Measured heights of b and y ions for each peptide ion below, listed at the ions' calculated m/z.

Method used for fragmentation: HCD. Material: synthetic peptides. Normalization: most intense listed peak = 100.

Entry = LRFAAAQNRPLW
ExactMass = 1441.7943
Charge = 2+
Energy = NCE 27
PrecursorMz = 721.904
Ion m/z, RelativeIntensity, Annotation
514.7911, 100, b9^2
1173.6163, 60, y10
619.8594, 52, b11^2
415.2340, 28, y3
270.1924, 25, b2
955.5108, 23, y8
205.0972, 23, y1
1026.5480, 21, y9
884.4737, 18, y7
630.3722, 13, b6
813.4366, 11, y6
685.3780, 10, y5
872.4737, 9, b8
571.3351, 7, y4
1028.5748, 7, b9
559.3351, 7, b5
758.4308, 6, b7
END

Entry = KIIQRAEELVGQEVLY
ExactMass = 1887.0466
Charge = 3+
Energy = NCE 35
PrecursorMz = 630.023
Ion m/z, RelativeIntensity, Annotation
747.9174, 100, b13^2
182.0812, 63, y1
590.8561, 48, b10^2
683.3961, 48, b12^2
295.1652, 37, y2
541.3218, 32, b9^2
797.4516, 17, b14^2
619.3668, 14, b11^2
1180.7048, 11, b10
484.7798, 8, b8^2
1081.6365, 7, b9
968.5524, 5, b8
1237.7263, 4, b11
839.5098, 3, b7
242.1863, 3, b2
355.2704, 2, b3
853.9936, 2, b15^2
639.4301, 2, b5
710.4672, 1, b6
1494.8275, 1, b13
394.2336, 1, y3
END

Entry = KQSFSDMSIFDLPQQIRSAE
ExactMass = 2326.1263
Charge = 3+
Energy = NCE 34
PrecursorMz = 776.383
Ion m/z, RelativeIntensity, Annotation
928.4847, 100, y8
464.7460, 57, y8^2
703.3734, 21, y6
462.2307, 21, y4
911.3928, 19, b8
148.0604, 15, y1
575.3148, 14, y5
831.4319, 14, y7
1024.4768, 14, b9
1286.5721, 10, b11
693.3203, 10, b6
824.3607, 9, b7
1156.5957, 7, y10
1041.5687, 7, y9
521.2880, 5, y9^2
491.2613, 4, b4
344.1928, 3, b3
1303.6641, 3, y11
578.2933, 3, b5
257.1608, 2, b2
1399.6562, 2, b12
219.0975, 2, y2
1171.5452, 2, b10
643.7897, 1, b11^2
1011.5093, 1, b17^2
416.2196, 1, y7^2
306.1296, 1, y3
512.7421, 1, b9^2
352.1903, 1, y6^2
END

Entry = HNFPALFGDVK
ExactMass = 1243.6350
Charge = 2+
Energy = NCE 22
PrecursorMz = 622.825
Ion m/z, RelativeIntensity, Annotation
252.1091, 100, b2
846.4720, 76, y8
993.5404, 71, y9
246.1812, 65, y2
399.1775, 57, b3
1107.5834, 51, y10
999.4683, 50, b9
147.1128, 18, y1
1098.5367, 16, b10
680.3515, 11, b6
418.2296, 9, y4
565.2980, 9, y5
827.4199, 7, b7
423.7396, 4, y8^2
567.2674, 3, b5
678.3821, 3, y6
414.2136, 3, b7^2
361.2082, 3, y3
749.4192, 3, y7
554.2953, 2, y10^2
884.4413, 1, b8
500.2378, 1, b9^2
496.2303, 1, b4
END